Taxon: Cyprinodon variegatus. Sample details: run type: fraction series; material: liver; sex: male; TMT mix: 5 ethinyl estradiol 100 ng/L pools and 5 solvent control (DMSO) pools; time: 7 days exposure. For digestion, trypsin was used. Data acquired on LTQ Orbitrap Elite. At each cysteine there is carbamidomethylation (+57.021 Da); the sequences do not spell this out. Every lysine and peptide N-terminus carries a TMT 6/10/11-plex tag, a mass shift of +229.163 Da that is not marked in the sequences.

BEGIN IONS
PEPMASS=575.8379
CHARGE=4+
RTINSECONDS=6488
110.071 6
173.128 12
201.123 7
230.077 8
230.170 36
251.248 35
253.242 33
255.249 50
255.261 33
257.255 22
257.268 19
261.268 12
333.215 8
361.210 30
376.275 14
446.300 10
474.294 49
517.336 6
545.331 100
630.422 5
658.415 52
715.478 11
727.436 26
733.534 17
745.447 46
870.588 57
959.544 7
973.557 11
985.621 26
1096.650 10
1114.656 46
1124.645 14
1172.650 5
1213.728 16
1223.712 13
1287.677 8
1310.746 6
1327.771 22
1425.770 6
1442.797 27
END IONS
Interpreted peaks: 110.071 (imm. H), 173.128 (internal-LS-CO), 201.123 (internal-LS), 230.077 (internal-DN), 230.170 (whole tag), 333.215 (a1), 361.210 (b1), 376.275 (y1), 446.300 (a2), 474.294 (b2), 517.336 (a3), 545.331 (b3), 630.422 (a4), 658.415 (b4), 727.436 (b5-H2O), 733.534 (y2), 745.447 (b5), 870.588 (y3), 973.557 (b7), 985.621 (y4), 1096.650 (y5-H2O), 1114.656 (y5), 1213.728 (y6), 1310.746 (y7-NH3), 1327.771 (y7), 1425.770 (y8-NH3), 1442.797 (y8)
Match: MIALSIDNVEDHKK - confident, 99%
PTMs: only the fixed ones
Theoretical neutral mass: 2299.3178 Da
Explained intensity: 71%
Protein match: Peroxiredoxin-6 (A0A3Q2E494)